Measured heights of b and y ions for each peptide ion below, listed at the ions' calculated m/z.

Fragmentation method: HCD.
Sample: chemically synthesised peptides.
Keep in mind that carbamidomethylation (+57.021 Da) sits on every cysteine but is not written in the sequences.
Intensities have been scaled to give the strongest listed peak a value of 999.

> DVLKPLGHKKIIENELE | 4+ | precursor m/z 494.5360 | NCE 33
148.060	999	y1
215.103	278	b2
261.145	57	y2
328.187	69	b3
430.753	38	b8(2+)
448.290	16	b12(3+)
456.282	14	b4
491.305	39	b13(3+)
494.271	305	y8(2+)
494.801	154	b9(2+)
529.319	150	b14(3+)
558.848	20	b10(2+)
572.333	393	b15(3+)
610.028	50	b16(3+)
615.390	38	b11(2+)
671.932	91	b12(2+)
723.440	30	b7
736.453	107	b13(2+)
793.475	142	b14(2+)
857.996	194	b15(2+)
860.499	37	b8

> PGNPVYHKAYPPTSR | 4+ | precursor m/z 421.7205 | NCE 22
155.081	32	b2
175.119	30	y1
230.629	41	y4(2+)
262.151	66	y2
269.124	113	b3
279.156	349	y5(2+)
352.858	16	y9(3+)
363.199	248	y3
366.177	152	b4
376.526	93	b10(3+)
383.188	26	b7(2+)
396.206	6	y7(2+)
407.212	42	y10(3+)
408.877	990	b11(3+)
441.228	133	b12(3+)
447.235	24	b8(2+)
460.251	999	y4
460.253	999	y8(2+)
465.246	88	b5
472.586	41	y12(3+)
474.910	19	b13(3+)
482.754	81	b9(2+)
510.600	10	y13(3+)
528.783	117	y9(2+)
529.607	33	y14(3+)
557.304	141	y5
564.285	424	b10(2+)
610.315	251	y10(2+)
612.812	62	b11(2+)
628.309	21	b6
659.849	7	y11(2+)
708.375	10	y12(2+)
720.367	16	y6
765.368	8	b7
791.405	29	y7
919.500	30	y8

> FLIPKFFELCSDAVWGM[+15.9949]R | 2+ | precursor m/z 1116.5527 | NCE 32
175.119	165	y1
261.160	681	b2
379.176	116	y3
565.255	167	y4
735.361	104	y6
746.460	79	b6
881.408	121	y14(2+)
929.934	999	y15(2+)
937.420	76	y8
986.476	146	y16(2+)
1097.450	184	y9
1210.534	215	y10
1339.577	141	y11
1486.645	212	y12
1633.714	263	y13
1858.861	162	y15

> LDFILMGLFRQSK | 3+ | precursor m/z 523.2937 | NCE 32
147.113	601	y1
376.187	522	b3
418.243	385	y7(2+)
483.763	776	y8(2+)
540.305	893	y9(2+)
596.847	999	y10(2+)
665.373	703	y5
670.381	918	y11(2+)
727.895	387	y12(2+)
835.478	899	y7
966.519	996	y8
1079.603	642	y9

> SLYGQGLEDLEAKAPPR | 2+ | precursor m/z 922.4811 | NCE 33
175.119	295	y1
201.123	315	b2
272.172	80	y2
369.224	999	y3
421.208	59	b4
440.262	494	y4
568.357	119	y5
639.394	418	y6
648.351	88	y12(2+)
740.891	230	y14(2+)
768.436	279	y7
822.423	244	y15(2+)
848.415	73	b8
881.520	416	y8
996.547	456	y9
1125.590	533	y10
1238.674	264	y11
1295.695	831	y12
1423.754	88	y13
1475.738	72	b14
1480.775	472	y14
1643.839	147	y15

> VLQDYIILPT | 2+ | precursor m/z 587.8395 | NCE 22
120.066	15	y1
213.160	38	b2
217.118	999	y2
330.202	133	y3
341.218	18	b3
443.286	15	y4
456.245	15	b4
556.370	18	y5
619.309	32	b5
732.393	120	b6
845.477	290	b7
958.561	233	b8
962.519	13	y8

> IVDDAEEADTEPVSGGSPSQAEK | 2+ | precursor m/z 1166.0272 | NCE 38
147.113	73	y1
213.160	208	b2
276.155	66	y2
328.187	94	b3
347.193	195	y3
443.214	144	b4
475.251	116	y4
514.251	122	b5
562.283	93	y5
643.293	90	b6
659.336	999	y6
746.368	146	y7
772.336	56	b7
780.363	23	y16(2+)
803.389	126	y8
843.373	34	b8
860.411	259	y9
947.443	363	y10
1046.511	45	y11
1143.564	495	y12
1272.607	37	y13
1373.654	53	y14
1488.681	34	y15
1559.718	33	y16
1672.718	9	b17